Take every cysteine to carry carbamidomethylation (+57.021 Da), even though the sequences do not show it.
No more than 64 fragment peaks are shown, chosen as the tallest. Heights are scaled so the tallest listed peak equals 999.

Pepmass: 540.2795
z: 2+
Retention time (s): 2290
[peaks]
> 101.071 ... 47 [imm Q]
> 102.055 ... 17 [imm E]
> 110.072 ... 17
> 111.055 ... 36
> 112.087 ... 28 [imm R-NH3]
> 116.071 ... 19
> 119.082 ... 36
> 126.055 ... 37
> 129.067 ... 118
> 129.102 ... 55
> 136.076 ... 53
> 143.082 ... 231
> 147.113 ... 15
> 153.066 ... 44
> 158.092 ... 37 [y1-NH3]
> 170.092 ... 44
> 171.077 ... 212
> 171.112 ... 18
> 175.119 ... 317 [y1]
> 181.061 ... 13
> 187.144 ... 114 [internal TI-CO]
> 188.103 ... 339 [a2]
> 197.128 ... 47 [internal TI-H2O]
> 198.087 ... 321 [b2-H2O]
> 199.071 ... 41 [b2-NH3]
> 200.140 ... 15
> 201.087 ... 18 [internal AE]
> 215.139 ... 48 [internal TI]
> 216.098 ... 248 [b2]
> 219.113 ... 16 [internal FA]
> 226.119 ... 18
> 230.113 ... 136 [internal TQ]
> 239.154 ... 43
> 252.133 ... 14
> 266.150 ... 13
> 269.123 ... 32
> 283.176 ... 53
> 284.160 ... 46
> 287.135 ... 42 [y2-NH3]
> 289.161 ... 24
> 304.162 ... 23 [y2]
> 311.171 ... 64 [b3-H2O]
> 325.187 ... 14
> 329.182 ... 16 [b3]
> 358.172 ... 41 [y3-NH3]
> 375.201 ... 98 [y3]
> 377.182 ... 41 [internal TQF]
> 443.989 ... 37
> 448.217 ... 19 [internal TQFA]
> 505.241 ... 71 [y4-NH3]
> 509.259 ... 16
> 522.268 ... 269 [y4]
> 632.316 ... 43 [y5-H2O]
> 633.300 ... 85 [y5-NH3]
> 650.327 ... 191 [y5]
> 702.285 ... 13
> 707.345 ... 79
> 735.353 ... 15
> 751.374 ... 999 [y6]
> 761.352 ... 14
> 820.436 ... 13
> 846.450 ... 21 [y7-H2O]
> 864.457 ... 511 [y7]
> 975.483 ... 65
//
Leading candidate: NTITQFAER (99%)
Chemical formula: C46H74N14O16
Monoisotopic mass: 1078.5407 Da
Intensity explained: 75%
Neutral mass: 1078.544 Da
Order taken from the database: N1-T2

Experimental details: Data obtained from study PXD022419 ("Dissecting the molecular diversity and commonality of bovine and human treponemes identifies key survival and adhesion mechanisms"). Sample details: material: cell pellet. The digestion used trypsin. Acquired on Q Exactive.